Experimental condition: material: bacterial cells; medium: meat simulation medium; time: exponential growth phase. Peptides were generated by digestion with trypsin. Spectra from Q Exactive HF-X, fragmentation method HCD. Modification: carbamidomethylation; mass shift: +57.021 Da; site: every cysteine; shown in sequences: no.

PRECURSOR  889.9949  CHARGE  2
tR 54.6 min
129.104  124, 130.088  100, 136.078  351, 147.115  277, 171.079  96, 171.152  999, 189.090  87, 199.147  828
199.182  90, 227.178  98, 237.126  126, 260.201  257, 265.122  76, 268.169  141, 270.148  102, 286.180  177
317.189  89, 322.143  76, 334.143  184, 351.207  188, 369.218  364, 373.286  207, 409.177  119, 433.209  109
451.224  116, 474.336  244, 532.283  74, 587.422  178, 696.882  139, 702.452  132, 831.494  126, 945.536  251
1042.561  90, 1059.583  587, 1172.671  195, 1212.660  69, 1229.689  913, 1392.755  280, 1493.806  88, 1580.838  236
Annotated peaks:
m/z 129.10: y1-H2O
m/z 130.09: y1-NH3
m/z 136.08: imm Y
m/z 147.12: y1
m/z 171.08: ST-H2O internal
m/z 171.15: a2
m/z 189.09: ST internal
m/z 199.15: b2
m/z 199.18: LL-CO internal
m/z 227.18: LL internal
m/z 237.13: TY-CO internal
m/z 260.20: y2
m/z 265.12: TY internal
m/z 268.17: b3-H2O
m/z 286.18: b3
m/z 322.14: TYG internal
m/z 369.22: b4-H2O
m/z 373.29: y3
m/z 409.18: STYG internal
m/z 451.22: VSTY internal
m/z 474.34: y4
m/z 532.28: b5-H2O
m/z 587.42: y5
m/z 696.88: y12++
m/z 702.45: y6
m/z 831.49: y7
m/z 945.54: y8
m/z 1042.56: y9-NH3
m/z 1059.58: y9
m/z 1172.67: y10
m/z 1212.66: y11-NH3
m/z 1229.69: y11
m/z 1392.76: y12
m/z 1493.81: y13
m/z 1580.84: y14
Top hit: VVSTYGLNNEDLTLLK
Confidence: 0.99
Chemical formula: C79H131N19O27
Precursor error: +16.3 ppm
Share of listed intensity explained: 93%
Bond coverage: 14 of 15
Stretches of unproven order: none